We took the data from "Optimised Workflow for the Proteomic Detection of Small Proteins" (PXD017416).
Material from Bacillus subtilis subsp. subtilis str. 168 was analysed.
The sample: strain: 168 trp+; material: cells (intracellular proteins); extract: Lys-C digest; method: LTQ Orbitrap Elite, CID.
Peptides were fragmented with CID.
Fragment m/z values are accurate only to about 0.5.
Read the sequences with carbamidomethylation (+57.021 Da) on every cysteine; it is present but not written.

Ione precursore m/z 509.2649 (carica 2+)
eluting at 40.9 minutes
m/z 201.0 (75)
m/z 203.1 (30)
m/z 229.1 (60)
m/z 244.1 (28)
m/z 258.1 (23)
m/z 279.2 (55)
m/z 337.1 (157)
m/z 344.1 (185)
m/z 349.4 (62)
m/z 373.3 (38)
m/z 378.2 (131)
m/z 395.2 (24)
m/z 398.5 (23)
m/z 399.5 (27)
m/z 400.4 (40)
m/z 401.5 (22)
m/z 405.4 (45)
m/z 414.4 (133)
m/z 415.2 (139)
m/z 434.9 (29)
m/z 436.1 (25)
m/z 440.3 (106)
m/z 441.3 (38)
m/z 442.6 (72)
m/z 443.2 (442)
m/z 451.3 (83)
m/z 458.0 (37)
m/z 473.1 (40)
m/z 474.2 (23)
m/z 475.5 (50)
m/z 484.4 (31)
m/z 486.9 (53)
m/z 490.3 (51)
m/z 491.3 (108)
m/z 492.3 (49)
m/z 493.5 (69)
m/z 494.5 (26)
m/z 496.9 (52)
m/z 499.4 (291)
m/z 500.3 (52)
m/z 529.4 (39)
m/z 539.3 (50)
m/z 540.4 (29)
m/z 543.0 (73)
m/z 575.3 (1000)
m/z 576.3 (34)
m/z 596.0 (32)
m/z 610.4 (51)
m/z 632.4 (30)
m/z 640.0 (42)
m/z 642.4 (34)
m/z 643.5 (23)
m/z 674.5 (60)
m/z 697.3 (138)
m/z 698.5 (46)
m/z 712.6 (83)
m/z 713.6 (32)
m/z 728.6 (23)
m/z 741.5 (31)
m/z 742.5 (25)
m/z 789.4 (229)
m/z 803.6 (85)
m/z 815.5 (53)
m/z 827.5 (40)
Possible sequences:
#1 DIDVPFKPS - 99%
PTMs: none
Calculated mass: 1016.5179 Da
Precursor mass error: -2.6 ppm
Share of listed intensity explained: 42%
Bond coverage: 4 of 8
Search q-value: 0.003
From protein: Aconitate hydratase A (citB, P09339)
Species: Bacillus subtilis
Neutral mass: 1016.515 Da
Ion assignments: y2+ (203.1), b2+ (229.1), b3+ (344.1), a4+ (415.2), b4+ (443.2), y5+ (575.3), y5+ 13C (576.3), y6+ (674.5), y7+ (789.4), b7+ (815.5)